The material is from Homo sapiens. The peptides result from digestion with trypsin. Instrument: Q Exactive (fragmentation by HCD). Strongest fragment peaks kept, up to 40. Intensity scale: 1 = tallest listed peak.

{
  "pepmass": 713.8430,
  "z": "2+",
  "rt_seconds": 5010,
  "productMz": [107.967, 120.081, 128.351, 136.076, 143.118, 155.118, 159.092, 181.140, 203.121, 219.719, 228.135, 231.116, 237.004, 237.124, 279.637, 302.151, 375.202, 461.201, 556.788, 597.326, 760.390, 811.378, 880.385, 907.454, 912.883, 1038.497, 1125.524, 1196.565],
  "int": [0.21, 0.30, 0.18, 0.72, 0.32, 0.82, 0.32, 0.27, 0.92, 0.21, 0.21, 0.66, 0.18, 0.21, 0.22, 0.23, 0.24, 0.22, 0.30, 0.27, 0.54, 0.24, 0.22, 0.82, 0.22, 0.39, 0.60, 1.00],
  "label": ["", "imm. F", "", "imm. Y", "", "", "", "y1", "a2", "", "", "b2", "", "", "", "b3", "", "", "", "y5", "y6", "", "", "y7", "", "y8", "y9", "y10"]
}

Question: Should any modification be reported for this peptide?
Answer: Yes. Modification entry: a heavy SILAC label on R12.

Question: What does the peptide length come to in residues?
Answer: Residues: 12.

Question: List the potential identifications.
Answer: VMASMFYEVSTR[Label:13C(6)]
Probability: 99%
Competing matches: none close

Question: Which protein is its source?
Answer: Multifunctional protein CAD (CAD, P27708), residues 1964 to 1975.

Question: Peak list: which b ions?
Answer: b2 and b3.

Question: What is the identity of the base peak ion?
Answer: The ion at m/z 1196.565 is y10, corresponding to the last 10 residues (ASMFYEVSTR), charge 1+.

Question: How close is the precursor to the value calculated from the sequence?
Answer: The calculated value is m/z 713.8437, and the resulting error is -0.9 ppm.